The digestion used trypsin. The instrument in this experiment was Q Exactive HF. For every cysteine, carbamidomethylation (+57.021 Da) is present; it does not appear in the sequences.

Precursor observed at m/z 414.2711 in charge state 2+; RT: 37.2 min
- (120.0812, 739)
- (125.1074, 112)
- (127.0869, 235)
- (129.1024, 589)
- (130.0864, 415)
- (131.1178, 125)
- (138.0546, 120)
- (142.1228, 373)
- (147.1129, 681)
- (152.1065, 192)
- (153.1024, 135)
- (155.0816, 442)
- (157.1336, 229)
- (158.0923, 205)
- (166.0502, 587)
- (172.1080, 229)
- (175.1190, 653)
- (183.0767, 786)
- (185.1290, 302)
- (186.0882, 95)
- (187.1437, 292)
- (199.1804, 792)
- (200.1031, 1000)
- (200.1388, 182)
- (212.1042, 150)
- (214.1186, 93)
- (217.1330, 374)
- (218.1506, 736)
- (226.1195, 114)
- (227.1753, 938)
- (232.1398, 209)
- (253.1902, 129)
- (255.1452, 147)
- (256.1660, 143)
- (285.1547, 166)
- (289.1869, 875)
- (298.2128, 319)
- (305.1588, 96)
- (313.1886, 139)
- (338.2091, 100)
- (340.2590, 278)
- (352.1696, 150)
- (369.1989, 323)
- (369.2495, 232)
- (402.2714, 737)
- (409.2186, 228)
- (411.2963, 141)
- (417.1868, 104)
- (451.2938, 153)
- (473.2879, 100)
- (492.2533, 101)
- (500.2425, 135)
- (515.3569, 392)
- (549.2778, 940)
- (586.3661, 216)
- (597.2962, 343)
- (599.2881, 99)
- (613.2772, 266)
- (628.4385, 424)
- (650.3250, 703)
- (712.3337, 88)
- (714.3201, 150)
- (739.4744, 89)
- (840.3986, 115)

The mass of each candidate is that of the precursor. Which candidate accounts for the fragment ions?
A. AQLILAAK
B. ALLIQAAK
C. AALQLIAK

Which one? A, AQLILAAK. Matched b and y ions: 8 for A, 6 for B and 3 for C.

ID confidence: confident, 99%
Identified fragments:
- 129.10: y1-H2O
- 130.09: y1-NH3
- 147.11: y1
- 172.11: a2
- 183.08: b2-NH3
- 200.10: b2
- 200.14: y2-H2O
- 218.15: y2
- 256.17: int. LAA
- 289.19: y3
- 298.21: int. ILA
- 313.19: b3
- 340.26: int. LIL
- 369.25: int. ILAA
- 402.27: y4
- 411.30: int. LILA
- 515.36: y5
- 628.44: y6
- 739.47: y7-NH3